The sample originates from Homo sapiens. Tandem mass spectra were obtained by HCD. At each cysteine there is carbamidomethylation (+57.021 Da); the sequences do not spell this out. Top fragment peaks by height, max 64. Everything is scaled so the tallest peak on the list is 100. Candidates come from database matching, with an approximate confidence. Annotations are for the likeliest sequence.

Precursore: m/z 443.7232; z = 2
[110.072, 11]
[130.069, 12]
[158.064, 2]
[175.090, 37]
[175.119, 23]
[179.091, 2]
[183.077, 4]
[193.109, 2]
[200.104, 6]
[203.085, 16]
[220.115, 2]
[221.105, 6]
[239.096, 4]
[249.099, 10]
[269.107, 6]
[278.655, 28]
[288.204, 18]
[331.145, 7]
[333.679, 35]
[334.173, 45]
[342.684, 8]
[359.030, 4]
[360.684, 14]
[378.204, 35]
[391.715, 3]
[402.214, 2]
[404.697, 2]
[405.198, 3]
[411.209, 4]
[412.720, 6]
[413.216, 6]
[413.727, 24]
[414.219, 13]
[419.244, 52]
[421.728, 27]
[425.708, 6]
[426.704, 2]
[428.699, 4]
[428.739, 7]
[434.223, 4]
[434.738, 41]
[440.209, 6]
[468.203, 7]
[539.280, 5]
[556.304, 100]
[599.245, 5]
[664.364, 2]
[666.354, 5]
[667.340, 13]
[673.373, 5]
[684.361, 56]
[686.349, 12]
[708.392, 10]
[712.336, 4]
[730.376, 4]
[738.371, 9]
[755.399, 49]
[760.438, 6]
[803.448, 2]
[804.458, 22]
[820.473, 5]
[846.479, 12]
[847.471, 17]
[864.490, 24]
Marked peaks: {"y1 +R": 175.119, "y2 +I": 288.204, "y3 +M": 419.244, "y4 +H": 556.304, "y4(2+)": 278.655, "y5 +Q": 684.361, "y5(2+)": 342.684, "y6 +A": 755.399, "y6(2+)": 378.204, "b2 +MA": 203.085, "b3 +Q": 331.145, "b4 +H": 468.203, "b5 +M": 599.245, "y3-NH3": 402.214, "y4-NH3": 539.280, "y5-NH3": 667.340, "y5-NH3(2+)": 334.173, "y6-NH3": 738.371, "a2": 175.090, "a4": 440.209, "internal AQ": 200.104, "internal HM": 269.107, "immonium H": 110.072}
Top hit: MAQHMIR
Confidence: near certain, 99%
Elemental formula: C36H63N13O9S2; Calculated monoisotopic mass: 885.4313 Da; Precursor error: +0.6 ppm; Bond coverage: 6 of 6; Species: Homo sapiens